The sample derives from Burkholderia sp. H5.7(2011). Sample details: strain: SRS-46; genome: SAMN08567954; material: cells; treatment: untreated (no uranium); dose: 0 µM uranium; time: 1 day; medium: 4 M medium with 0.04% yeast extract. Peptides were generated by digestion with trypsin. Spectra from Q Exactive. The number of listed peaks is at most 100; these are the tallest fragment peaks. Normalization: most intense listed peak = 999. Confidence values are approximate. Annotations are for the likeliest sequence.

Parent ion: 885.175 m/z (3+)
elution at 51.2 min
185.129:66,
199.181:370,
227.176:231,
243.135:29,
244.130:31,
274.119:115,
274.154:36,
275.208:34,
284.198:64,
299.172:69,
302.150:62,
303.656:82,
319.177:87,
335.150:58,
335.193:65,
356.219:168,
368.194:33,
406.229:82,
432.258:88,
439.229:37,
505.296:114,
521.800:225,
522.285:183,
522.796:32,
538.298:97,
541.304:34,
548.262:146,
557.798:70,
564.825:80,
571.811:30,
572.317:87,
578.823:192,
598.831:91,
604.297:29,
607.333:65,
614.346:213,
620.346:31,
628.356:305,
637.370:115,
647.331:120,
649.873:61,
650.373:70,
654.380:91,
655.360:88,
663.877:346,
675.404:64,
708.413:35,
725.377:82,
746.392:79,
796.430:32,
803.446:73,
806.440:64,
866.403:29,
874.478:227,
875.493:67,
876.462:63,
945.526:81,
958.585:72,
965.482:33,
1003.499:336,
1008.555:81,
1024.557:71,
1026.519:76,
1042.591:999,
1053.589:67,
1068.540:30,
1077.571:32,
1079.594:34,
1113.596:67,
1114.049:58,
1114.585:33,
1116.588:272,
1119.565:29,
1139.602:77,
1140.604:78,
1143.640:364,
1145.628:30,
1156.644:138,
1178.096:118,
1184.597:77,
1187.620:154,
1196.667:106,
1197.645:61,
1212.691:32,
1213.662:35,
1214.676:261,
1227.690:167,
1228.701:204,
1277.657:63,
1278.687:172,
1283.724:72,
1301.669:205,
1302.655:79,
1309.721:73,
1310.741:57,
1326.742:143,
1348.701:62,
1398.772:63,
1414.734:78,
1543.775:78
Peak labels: 675.404 = y7, 945.526 = y10 +AAQ, 1042.591 = y11 +P, 521.800 = y11++, 1143.640 = y12 +T, 572.317 = y12++, 1214.676 = y13 +A, 432.258 = b3 +[+57.0215]-KFV, 522.285 = b9++, 1156.644 = b10 +I, 578.823 = b10++, 628.356 = b11++ +V, 1326.742 = b12 +A, 663.877 = b12++, 1196.667 = y13-H2O, 1197.645 = y13-NH3, 598.831 = y13-H2O++, 1310.741 = y14-NH3, 406.229 = b7-H2O++, 1026.519 = b9-NH3, 1139.602 = b10-NH3, 1309.721 = b12-NH3, 655.360 = b12-NH3++, 1024.557 = b20-H2O++, 244.130 = int AAT, 284.198 = int IVA, 368.194 = int PAAQ, 1140.604 = b10-NH3 isotope
Peptide: [+57.0215]-KFVGDKPDVIVAIATPAAQSVVAATK, long shot; or KFVGDKPD[+57.0215]VIVAIATPAAQSVVAATK, long shot; or KFVGD[+57.0215]KPDVIVAIATPAAQSVVAATK, long shot
Same sequence; the site is what is uncertain.
Precursor neutral mass: 2652.503 Da